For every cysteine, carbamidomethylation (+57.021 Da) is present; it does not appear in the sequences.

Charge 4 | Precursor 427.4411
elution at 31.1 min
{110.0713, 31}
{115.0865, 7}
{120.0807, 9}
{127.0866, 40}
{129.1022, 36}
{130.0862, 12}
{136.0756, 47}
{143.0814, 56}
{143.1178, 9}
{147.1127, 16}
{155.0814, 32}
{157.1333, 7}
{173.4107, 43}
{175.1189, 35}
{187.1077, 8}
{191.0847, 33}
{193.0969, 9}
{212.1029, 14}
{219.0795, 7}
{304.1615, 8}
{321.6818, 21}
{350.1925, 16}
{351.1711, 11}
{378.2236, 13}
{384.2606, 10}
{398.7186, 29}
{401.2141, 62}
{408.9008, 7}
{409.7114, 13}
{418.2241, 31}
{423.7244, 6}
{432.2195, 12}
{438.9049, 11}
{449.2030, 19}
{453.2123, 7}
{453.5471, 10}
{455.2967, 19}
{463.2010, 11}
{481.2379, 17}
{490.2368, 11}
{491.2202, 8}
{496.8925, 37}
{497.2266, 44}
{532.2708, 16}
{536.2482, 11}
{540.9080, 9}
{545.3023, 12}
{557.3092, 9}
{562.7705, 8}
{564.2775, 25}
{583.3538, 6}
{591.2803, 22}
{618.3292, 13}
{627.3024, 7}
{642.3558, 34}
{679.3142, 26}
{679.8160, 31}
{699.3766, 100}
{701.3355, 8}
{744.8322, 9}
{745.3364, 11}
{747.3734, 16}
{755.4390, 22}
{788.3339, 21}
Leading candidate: SMMGEREGQHYPER
P(correct): 99%
Alternative assignments: none
Molecular formula: C69H107N23O24S2; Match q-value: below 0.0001; Taxon: Homo sapiens
Ions assigned:
- 110.07: immonium H
- 136.08: immonium Y
- 175.12: y1
- 191.08: a2
- 219.08: b2
- 304.16: y2
- 351.17: y5 2+
- 401.21: y3
- 453.21: y11 3+
- 453.55: y11 3+ isotope
- 496.89: y12 3+
- 497.23: y12 3+ isotope
- 564.28: y4
- 679.31: y11 2+
- 679.82: y11 2+ isotope
- 701.34: y5
- 744.83: y12 2+
- 745.34: y12 2+ isotope
Likely interfering peptide: KALAAAGYDVEKNNSR (4+), giving b4 384.26, b5 455.30, y4 490.24, b7 583.35, y5 618.33, y6 747.37

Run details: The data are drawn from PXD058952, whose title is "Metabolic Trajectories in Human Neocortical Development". This one is from Homo sapiens. The digesting enzyme was trypsin. Acquisition: HCD on Orbitrap Fusion.